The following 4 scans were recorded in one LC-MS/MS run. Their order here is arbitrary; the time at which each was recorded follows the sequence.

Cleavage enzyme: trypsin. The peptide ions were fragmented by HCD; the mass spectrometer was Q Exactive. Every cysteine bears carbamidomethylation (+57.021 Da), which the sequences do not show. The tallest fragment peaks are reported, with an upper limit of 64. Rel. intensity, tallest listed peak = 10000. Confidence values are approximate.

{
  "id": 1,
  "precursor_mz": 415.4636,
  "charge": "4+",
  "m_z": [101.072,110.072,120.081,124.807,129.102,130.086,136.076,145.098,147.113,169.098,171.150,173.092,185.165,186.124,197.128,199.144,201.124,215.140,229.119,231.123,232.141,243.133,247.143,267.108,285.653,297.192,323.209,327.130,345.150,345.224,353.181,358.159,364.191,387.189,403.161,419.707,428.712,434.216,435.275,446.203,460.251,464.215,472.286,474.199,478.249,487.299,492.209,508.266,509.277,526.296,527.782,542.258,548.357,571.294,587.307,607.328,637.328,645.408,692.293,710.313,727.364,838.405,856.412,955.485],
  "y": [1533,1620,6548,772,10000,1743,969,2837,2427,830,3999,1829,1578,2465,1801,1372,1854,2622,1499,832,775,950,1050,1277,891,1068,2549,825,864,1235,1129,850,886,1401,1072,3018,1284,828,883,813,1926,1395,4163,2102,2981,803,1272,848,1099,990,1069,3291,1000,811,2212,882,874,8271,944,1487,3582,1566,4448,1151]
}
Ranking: {"TADGFIVVEGKHEEK": "99%"}
Fragment ions: 147.113 (y1), 542.258 (y4), 364.191 (y6(2+)), 856.412 (y7), 428.712 (y7(2+)), 955.485 (y8), 478.249 (y8(2+)), 527.782 (y9(2+)), 173.092 (b2), 492.209 (b5), 129.102 (y1-H2O), 130.086 (y1-NH3), 387.189 (y3-H2O), 838.405 (y7-H2O), 419.707 (y7-H2O(2+)), 327.130 (b4-H2O), 474.199 (b5-H2O), 145.098 (a2), 464.215 (a5), 110.072 (Imm-H), 120.081 (Imm-F)
Retention time: 33.2 min

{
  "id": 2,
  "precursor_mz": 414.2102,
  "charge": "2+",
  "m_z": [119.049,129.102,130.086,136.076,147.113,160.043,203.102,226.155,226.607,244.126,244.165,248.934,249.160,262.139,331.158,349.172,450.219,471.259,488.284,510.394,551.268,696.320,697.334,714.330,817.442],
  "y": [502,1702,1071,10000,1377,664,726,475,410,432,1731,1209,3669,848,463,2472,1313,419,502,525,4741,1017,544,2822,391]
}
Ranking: {"LYTTSDK": "99%"}
Fragment ions: 147.113 (y1), 262.139 (y2), 349.172 (y3), 450.219 (y4), 551.268 (y5), 714.330 (y6), 129.102 (y1-H2O), 130.086 (y1-NH3), 244.126 (y2-H2O), 331.158 (y3-H2O), 696.320 (y6-H2O), 249.160 (a2), 203.102 (internal TT), 136.076 (Imm-Y)
Retention time: 26.2 min

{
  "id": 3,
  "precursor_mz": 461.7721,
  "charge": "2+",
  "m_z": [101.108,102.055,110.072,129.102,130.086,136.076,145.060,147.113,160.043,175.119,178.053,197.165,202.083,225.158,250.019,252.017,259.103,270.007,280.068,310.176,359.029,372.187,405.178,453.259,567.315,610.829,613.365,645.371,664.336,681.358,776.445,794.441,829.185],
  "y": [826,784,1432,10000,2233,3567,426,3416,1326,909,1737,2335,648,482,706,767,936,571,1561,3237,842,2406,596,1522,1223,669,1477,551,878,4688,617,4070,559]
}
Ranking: {"KINSGLYK": "99%"}
Fragment ions: 147.113 (y1), 310.176 (y2), 567.315 (y5), 681.358 (y6), 794.441 (y7), 613.365 (b6), 129.102 (y1-H2O), 130.086 (y1-NH3), 664.336 (y6-NH3), 225.158 (b2-NH3), 101.108 (a1), 453.259 (precursor-NH3(2+)), 145.060 (internal SG), 202.083 (internal NS), 259.103 (internal NSG), 372.187 (internal INSG), 136.076 (Imm-Y)
Retention time: 27.4 min

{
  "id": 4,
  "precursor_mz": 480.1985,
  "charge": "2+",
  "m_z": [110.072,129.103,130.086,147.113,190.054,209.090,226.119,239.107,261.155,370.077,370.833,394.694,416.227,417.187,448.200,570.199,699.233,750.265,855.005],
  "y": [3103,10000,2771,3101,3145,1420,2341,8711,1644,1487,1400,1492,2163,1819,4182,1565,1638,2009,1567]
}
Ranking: {"[Acetyl]-M[Oxidation]NHEENK": "99%"}
Fragment ions: 147.113 (y1), 261.155 (y2), 190.054 (b1), 570.199 (b4), 129.103 (y1-H2O), 130.086 (y1-NH3), 448.200 (precursor-CH4SO(2+)), 110.072 (Imm-H)
Retention time: 21.6 min